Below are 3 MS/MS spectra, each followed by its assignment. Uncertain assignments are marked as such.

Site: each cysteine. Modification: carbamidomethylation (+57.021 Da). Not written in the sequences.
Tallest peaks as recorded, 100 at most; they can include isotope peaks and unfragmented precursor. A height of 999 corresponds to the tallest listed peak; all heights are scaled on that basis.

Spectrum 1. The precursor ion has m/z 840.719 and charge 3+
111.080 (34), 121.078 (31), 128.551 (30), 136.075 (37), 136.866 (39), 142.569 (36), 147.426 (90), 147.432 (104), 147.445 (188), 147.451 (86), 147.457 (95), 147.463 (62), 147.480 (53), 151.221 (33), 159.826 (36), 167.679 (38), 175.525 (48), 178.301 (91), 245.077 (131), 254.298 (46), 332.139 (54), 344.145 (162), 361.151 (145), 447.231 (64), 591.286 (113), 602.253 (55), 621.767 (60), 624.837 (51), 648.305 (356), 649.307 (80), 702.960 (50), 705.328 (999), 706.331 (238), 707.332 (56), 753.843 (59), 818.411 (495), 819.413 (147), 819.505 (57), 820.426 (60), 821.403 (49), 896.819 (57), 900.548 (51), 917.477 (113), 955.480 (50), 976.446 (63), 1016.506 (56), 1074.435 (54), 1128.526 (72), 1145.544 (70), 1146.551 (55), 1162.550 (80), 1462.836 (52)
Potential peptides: no reliable match

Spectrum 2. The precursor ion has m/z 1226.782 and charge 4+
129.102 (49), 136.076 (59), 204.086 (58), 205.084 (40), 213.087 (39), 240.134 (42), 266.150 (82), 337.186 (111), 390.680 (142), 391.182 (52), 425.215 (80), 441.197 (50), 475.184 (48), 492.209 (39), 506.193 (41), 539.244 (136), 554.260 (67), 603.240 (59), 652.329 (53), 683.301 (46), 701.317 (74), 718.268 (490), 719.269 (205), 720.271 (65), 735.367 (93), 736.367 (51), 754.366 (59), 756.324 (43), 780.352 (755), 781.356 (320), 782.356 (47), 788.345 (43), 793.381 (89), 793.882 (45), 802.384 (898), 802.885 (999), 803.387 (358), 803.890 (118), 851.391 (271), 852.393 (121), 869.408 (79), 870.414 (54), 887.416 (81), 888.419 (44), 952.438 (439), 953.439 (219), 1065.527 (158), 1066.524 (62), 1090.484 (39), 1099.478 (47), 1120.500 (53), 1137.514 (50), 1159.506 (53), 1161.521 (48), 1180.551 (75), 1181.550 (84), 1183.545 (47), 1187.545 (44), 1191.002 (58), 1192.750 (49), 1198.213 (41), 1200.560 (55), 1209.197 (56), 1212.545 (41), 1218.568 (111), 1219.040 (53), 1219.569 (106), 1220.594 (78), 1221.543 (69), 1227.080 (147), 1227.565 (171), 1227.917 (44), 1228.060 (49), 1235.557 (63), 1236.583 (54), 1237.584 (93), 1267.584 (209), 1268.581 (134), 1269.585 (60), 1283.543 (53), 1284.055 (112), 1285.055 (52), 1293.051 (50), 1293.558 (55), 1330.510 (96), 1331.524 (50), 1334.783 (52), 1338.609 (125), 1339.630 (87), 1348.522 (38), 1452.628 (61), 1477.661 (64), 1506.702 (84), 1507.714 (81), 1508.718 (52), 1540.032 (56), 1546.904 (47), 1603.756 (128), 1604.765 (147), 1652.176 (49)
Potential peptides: unidentified

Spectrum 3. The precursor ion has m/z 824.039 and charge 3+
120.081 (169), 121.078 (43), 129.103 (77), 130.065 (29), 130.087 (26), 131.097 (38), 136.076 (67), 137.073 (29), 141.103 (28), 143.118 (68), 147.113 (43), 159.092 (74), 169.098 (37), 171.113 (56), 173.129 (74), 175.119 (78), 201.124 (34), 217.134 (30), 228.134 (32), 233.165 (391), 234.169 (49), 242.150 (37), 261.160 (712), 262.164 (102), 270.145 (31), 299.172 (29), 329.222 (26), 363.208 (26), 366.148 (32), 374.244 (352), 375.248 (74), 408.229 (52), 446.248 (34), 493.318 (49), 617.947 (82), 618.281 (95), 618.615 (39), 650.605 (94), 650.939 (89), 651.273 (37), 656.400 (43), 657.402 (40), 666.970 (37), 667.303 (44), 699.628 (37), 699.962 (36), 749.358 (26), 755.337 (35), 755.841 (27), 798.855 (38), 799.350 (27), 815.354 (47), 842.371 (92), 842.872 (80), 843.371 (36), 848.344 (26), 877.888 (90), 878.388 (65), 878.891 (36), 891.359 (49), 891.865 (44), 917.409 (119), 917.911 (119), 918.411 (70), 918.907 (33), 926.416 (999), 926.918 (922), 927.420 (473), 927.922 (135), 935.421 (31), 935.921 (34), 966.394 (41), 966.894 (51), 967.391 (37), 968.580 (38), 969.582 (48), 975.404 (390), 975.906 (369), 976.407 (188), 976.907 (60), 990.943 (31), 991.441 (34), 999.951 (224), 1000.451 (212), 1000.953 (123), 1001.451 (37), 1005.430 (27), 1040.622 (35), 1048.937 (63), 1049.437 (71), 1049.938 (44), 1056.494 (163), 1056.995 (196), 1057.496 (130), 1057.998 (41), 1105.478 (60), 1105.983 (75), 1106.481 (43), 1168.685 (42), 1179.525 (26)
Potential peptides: {"LFLFPASSGFGSQSSTQS[Phospho]DRDR": 0.25, "LFLFPASSGFGS[Phospho]QSSTQSDRDR": 0.25, "LFLFPASSGFGSQSS[Phospho]TQSDRDR": 0.20, "LFLFPASSGFGSQS[Phospho]STQSDRDR": 0.15}
Same sequence; the site is what is uncertain.
Labelled peaks (first sequence): y18-H3PO4++ at 926.416, y18-H3PO4++ isotope at 926.918, b2+ at 261.160, y18-H3PO4++ 2nd isotope at 927.420, a2+ at 233.165, y18++ at 975.404, y18++ isotope at 975.906, b3+ at 374.244, y19-H3PO4++ at 999.951, y19-H3PO4++ isotope at 1000.451, y20-H3PO4++ isotope at 1056.995, y18++ 2nd isotope at 976.407, immonium F at 120.081, y20-H3PO4++ at 1056.494, y18-H3PO4++ 3rd isotope at 927.922, y20-H3PO4++ 2nd isotope at 1057.496, y19-H3PO4++ 2nd isotope at 1000.953, b2+ isotope at 262.164, y16-H3PO4++ at 842.371, y17-H3PO4++ at 877.888, y16-H3PO4++ isotope at 842.872, y1+ at 175.119, y20++ isotope at 1105.983, b3+ isotope at 375.248, y19++ isotope at 1049.437, y17-H3PO4++ isotope at 878.388, y19++ at 1048.937, y18++ 3rd isotope at 976.907, y20++ at 1105.478, int FLF at 408.229, y18-H2O++ isotope at 966.894, y16++ at 891.359, a2+ isotope at 234.169, y19++ 2nd isotope at 1049.938, y16++ isotope at 891.865, y20++ 2nd isotope at 1106.481, y20-H3PO4++ 3rd isotope at 1057.998, y18-H2O++ at 966.394, y15-H3PO4++ at 798.855, int PA at 169.098, y18-H2O++ 2nd isotope at 967.391, y19-H3PO4++ 3rd isotope at 1001.451, y19+++ at 699.628, y19+++ isotope at 699.962, y17-H3PO4++ 2nd isotope at 878.891, y16-H3PO4++ 2nd isotope at 843.371, y14-H3PO4++ at 755.337, y3+ at 446.248, int PA-CO at 141.103, y15-H3PO4++ isotope at 799.350, y14-H3PO4++ isotope at 755.841

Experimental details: The specimen is from Arabidopsis thaliana. Measurements were performed with Orbitrap Fusion Lumos as the instrument.